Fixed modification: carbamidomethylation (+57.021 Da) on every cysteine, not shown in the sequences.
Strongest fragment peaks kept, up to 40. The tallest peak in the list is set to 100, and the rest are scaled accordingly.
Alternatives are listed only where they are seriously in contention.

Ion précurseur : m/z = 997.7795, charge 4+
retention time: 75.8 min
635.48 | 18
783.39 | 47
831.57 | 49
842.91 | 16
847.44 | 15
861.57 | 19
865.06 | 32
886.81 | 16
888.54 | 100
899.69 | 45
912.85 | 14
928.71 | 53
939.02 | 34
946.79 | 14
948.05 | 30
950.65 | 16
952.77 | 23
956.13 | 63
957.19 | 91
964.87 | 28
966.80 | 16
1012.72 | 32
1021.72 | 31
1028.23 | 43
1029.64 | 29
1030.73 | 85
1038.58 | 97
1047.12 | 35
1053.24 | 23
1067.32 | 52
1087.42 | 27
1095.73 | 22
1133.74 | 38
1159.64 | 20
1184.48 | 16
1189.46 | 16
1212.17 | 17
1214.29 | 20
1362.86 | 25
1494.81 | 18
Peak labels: 635.48 y5, 831.57 y7, 861.57 b8, 888.54 y8, 928.71 y18^2, 956.13 b19-18^2, 957.19 y19^2, 964.87 b19^2, 1029.64 b20-18^2, 1030.73 y20^2, 1038.58 b20^2, 1067.32 b21^2, 1087.42 y21^2, 1095.73 b22^2, 1133.74 y11, 1159.64 b23^2, 1212.17 y23^2, 1362.86 b27-18^2, 1494.81 b15
Interpretation: ISAIESLFGASM[+15.9949]TGIAYSLFGGQPLTILGSTGPVLVFEK
Est. probability: 0.90
Other candidates: n/a
Mods: oxidation on M12
Matched intensity: 61%
Bond coverage: 13 of 38

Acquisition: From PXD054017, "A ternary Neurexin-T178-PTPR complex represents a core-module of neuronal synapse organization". Species in the dataset: Mus musculus and Rattus norvegicus. Conditions of this sample: material: brain membrane fraction; treatment: affinity purification with anti-TAFA2; method: Orbitrap Elite, CID top10. The proteins were cleaved with trypsin. Peptide fragmentation: CID. Fragment m/z values are accurate only to about 0.5.